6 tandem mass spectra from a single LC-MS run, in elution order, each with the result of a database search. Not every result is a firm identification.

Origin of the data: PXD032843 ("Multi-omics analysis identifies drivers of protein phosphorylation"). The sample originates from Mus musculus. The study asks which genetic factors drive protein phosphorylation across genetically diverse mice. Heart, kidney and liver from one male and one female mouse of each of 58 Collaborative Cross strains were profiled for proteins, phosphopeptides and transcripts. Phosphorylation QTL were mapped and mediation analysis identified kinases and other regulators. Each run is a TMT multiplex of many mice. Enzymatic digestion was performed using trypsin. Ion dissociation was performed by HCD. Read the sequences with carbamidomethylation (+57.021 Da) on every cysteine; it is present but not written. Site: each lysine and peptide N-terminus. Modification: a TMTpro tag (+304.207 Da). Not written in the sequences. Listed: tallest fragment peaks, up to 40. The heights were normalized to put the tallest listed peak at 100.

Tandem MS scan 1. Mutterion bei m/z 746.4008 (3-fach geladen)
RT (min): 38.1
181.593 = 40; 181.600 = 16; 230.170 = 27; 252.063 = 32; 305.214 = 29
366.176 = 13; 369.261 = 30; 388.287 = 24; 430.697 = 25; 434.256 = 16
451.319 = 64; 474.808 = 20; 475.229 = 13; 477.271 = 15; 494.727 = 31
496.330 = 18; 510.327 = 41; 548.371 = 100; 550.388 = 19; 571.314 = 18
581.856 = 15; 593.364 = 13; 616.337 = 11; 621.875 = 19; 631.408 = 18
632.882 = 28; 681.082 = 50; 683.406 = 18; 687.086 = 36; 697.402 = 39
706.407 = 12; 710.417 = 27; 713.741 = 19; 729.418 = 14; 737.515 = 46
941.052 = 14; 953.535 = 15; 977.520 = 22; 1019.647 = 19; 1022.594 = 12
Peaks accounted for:
451.32 → y1 +K
548.37 → y2 +P
737.52 → b1 +K
369.26 → b1^2
474.81 → b3^2 +PN
1019.65 → b4 +A
510.33 → b4^2
631.41 → y3-H3PO4
593.36 → b6-H3PO4^2
621.88 → b7-H3PO4^2
713.74 → precursor-H3PO4^3
305.21 → cleaved tag
Best hit: KPNAPS[Phospho]GPAT[Phospho]PK
P(correct): 0.98
Not ruled out: none
Calculated mass: 2236.1840 Da | Bond coverage: 5 of 11 | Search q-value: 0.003

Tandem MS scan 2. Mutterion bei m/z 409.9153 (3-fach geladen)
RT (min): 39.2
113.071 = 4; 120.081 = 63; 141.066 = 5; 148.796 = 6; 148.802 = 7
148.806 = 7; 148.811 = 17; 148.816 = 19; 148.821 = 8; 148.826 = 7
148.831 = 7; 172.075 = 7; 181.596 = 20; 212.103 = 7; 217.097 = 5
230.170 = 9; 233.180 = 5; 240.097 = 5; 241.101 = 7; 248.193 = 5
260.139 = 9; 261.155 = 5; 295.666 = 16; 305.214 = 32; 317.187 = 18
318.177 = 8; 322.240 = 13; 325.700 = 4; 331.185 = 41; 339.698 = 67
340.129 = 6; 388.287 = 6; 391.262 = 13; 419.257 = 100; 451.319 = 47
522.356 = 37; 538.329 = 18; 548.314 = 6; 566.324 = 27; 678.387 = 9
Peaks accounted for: -
Best hit: unknown

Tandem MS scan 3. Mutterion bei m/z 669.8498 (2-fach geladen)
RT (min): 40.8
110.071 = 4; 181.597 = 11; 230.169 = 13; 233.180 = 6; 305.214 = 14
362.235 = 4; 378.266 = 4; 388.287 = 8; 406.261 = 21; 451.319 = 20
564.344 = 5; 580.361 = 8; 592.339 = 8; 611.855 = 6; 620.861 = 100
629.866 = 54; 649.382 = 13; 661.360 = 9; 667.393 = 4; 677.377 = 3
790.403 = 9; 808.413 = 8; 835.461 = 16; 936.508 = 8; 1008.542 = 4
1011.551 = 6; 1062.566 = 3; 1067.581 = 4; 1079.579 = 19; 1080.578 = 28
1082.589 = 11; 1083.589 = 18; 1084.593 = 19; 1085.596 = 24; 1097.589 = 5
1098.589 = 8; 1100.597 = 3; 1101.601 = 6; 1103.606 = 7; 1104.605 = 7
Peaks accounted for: -
Best hit: no peptide assigned

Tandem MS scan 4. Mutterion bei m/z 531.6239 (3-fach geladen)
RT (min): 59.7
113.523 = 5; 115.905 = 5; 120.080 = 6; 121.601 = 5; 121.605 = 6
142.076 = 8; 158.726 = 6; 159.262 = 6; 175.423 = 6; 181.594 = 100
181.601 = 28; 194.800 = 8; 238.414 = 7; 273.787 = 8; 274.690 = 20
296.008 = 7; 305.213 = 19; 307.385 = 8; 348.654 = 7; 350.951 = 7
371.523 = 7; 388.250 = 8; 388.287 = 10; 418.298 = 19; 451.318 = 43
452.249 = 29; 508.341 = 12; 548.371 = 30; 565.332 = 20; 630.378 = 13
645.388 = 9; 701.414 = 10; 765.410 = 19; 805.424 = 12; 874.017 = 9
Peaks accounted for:
451.32 → y1 +K
548.37 → y2 +P
274.69 → y2^2
452.25 → b1 +M[Oxidation]
765.41 → b4 +ALE
701.41 → b4-CH4SO
305.21 → cleaved tag
Best hit: M[Oxidation]ALET[Phospho]VPK
P(correct): 0.45
Not ruled out: none

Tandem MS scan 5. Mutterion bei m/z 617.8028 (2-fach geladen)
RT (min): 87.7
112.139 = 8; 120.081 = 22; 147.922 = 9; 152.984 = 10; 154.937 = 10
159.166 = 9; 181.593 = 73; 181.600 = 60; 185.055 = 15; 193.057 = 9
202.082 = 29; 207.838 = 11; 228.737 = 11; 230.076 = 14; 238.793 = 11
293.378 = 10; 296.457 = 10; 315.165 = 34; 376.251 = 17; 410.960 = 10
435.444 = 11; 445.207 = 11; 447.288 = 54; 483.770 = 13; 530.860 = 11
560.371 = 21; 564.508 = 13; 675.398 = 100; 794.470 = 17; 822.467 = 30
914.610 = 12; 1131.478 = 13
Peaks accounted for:
376.25 → b1 +A
447.29 → b2 +A
560.37 → b3 +I
675.40 → b4 +D
822.47 → b5 +F
202.08 → y2-H3PO4
315.17 → y3-H3PO4
794.47 → a5
120.08 → imm F
Best hit: AAIDFLS[Phospho]N
P(correct): 0.85
Not ruled out: none
Calculated mass: 1233.5967 Da | Bond coverage: 5 of 7 | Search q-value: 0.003

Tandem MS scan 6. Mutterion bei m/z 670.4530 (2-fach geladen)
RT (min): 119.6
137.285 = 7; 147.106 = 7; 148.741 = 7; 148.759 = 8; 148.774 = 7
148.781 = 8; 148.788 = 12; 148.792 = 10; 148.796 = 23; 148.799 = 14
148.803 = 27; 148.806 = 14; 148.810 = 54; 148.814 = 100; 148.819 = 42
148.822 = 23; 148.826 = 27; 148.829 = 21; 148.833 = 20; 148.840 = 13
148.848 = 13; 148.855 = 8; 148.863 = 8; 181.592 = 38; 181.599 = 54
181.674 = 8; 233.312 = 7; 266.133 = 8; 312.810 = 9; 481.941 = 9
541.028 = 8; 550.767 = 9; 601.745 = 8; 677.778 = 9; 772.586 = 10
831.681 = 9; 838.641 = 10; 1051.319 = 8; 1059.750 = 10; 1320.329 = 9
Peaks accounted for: -
Best hit: no reliable match